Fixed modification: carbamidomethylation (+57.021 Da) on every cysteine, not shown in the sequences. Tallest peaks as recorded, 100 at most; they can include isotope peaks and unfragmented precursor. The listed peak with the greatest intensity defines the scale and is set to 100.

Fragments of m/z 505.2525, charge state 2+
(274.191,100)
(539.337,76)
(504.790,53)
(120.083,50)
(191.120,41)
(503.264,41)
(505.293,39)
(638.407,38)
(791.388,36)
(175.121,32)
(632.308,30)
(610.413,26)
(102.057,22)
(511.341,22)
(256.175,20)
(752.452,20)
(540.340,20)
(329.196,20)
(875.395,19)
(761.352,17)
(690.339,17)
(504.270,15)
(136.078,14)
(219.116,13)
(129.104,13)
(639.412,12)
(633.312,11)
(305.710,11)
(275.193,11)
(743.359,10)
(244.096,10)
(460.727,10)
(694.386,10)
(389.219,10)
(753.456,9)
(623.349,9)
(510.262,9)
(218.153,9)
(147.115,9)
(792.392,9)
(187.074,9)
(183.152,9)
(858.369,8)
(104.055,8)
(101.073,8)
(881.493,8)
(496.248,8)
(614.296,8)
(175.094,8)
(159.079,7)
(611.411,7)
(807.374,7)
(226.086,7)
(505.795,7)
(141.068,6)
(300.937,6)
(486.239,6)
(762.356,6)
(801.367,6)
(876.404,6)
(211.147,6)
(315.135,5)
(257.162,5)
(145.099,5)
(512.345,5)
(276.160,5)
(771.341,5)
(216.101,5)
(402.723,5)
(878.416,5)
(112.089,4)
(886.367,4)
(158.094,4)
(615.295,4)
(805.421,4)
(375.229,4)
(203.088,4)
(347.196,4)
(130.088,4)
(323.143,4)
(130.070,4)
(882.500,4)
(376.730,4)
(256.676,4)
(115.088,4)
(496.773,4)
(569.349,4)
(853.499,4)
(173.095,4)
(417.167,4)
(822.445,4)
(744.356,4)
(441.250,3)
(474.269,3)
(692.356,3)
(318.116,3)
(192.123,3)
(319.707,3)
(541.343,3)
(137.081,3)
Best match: AFTGEEVEK (0.95)
PTMs: none; Calculated monoisotopic mass: 1008.4764 Da; Error: +13.9 ppm; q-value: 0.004; Order not shown by the fragments: A1-F2, G4-E6
Ion assignments: 102.057 = immonium E; 120.083 = immonium F; 129.104 = y1-H2O; 130.088 = y1-NH3; 147.115 = y1; 191.120 = a2; 192.123 = a2 13C; 219.116 = b2; 276.160 = y2; 375.229 = y3; 460.727 = y8-H2O++; 496.248 = parent-H2O++; 690.339 = y6; 791.388 = y7; 792.392 = y7 13C
Likely co-fragmented peptide: ATRPLVNEENDVR [z=3] - 173.095 = b2; 175.121 = y1; 274.191 = y2; 329.196 = b3; 389.219 = y3; 503.264 = y4; 539.337 = b5; 632.308 = y5; 638.407 = b6; 752.452 = b7; 761.352 = y6; 875.395 = y7; 881.493 = b8

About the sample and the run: The sample: material: bacterial cells; medium: meat simulation medium; time: exponential growth phase. Protein digestion was performed with trypsin. Data were collected with HCD fragmentation on Q Exactive HF-X.